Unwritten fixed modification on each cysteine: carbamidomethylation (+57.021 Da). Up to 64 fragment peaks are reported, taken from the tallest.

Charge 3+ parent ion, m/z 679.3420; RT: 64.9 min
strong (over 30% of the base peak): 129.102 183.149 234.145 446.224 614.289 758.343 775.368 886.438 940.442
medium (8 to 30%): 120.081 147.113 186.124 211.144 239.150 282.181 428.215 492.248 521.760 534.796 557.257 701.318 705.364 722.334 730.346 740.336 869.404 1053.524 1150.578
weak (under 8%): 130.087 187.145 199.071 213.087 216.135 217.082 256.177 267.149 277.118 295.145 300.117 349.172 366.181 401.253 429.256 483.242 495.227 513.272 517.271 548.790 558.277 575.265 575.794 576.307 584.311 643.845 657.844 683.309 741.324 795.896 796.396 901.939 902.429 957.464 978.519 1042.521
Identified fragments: b2-17^2 (120.081) | y1-18 (129.102) | y1-17 (130.087) | y1 (147.113) | int. PI-28 (183.149) | int. GK (186.124) | int. PI (211.144) | int. PD (213.087) | y2-18 (216.135) | y2 (234.145) | b2-17 (239.150) | b2 (256.177) | int. FF-28 (267.149) | int. FE (277.118) | int. PIA (282.181) | int. FF (295.145) | int. PDS (300.117) | y3 (349.172) | int. AFF (366.181) | y4-18 (428.215) | y4 (446.224) | b10-18^2 (483.242) | b10^2 (492.248) | int. AFFE (495.227) | b11^2 (548.790) | y5-18 (557.257) | y5 (575.265) | y10^2 (575.794) | b12^2 (584.311) | b6 (614.289) | b13^2 (657.844) | b7-18 (683.309) | b7 (701.318) | int. PIAFFE (705.364) | y6 (722.334) | a8 (730.346) | b8-18 (740.336) | b8 (758.343) | b15^2 (795.896) | b15^2 13C (796.396) | y7 (869.404) | b9 (886.438) | b17^2 (901.939) | y8 (940.442) | y9 (1053.524) | y10 (1150.578)
Possible peptides: {"VREGGDSGKPIAFFEPDSK": "99%"}
Modified residues: none
Chemical formula: C90H138N24O30
Calculated monoisotopic mass: 2035.0011 Da
Mass error: +1.5 ppm
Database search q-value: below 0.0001
Order taken from the database: V1-R2, E3-D6

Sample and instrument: The sample analysed here came from Helicobacter cinaedi CCUG 18818 = ATCC BAA-847. Experimental condition: strain: ATCC BAA-847. Protease used: trypsin. Acquired on Q Exactive HF.